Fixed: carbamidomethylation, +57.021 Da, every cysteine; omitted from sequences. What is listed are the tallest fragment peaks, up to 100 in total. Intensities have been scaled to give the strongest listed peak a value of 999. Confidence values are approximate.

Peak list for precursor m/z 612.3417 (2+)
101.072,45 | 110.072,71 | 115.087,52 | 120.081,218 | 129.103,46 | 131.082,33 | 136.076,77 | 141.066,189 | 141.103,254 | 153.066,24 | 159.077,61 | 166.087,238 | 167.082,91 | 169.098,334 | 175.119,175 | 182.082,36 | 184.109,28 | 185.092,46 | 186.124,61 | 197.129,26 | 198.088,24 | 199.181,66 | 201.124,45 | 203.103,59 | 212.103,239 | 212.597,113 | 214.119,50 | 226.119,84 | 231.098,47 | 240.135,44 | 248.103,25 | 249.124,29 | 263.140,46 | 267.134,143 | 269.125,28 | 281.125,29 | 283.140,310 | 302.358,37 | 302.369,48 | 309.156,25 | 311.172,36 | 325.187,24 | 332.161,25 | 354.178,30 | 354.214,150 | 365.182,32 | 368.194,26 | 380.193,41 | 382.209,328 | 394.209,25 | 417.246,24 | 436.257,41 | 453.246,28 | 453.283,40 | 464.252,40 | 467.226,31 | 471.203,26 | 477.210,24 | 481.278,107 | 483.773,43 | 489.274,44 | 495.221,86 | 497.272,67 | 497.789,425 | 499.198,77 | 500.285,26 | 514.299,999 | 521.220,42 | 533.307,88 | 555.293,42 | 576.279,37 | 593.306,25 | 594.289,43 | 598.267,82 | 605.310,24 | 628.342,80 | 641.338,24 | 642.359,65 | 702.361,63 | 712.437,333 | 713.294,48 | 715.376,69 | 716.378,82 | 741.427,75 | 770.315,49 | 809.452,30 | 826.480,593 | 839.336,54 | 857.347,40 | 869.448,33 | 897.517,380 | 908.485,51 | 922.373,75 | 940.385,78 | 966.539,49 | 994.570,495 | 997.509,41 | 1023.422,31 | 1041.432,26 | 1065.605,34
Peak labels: 175.12 y1 +R; 417.25 y3 +LE; 514.30 y4 +P; 712.44 y6 +VV; 826.48 y7 +N; 897.52 y8 +A; 994.57 y9 +P; 497.79 y9^2; 1065.61 y10 +A; 533.31 y10^2; 159.08 b2 +GT; 497.27 y4-NH3; 809.45 y7-NH3; 489.27 y9-NH3^2; 141.07 b2-H2O; 212.10 b3-H2O; 309.16 b4-H2O; 380.19 b5-H2O; 495.22 b6-NH3; 593.31 b7-H2O; 594.29 b7-NH3; 131.08 a2; 141.10 AP-CO internal; 169.10 AP internal; 186.12 NV-CO internal; 197.13 VP internal; 214.12 NV internal; 240.14 APA internal; 283.14 PAN internal; 354.18 APAN internal; 382.21 PANV internal; 481.28 PANVV internal
Candidate: GTAPANVVPLER (secure, 99%)
Modifications: none | Elemental formula: C53H90N16O17 | Intensity explained: 61% | Backbone bonds with an ion: 8 of 11 | Observed mass: 1222.669 Da

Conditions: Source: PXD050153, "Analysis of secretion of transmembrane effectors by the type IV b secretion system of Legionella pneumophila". The origin of the sample is Legionella pneumophila. Proteolytic enzyme: trypsin. Acquisition: HCD on Q Exactive.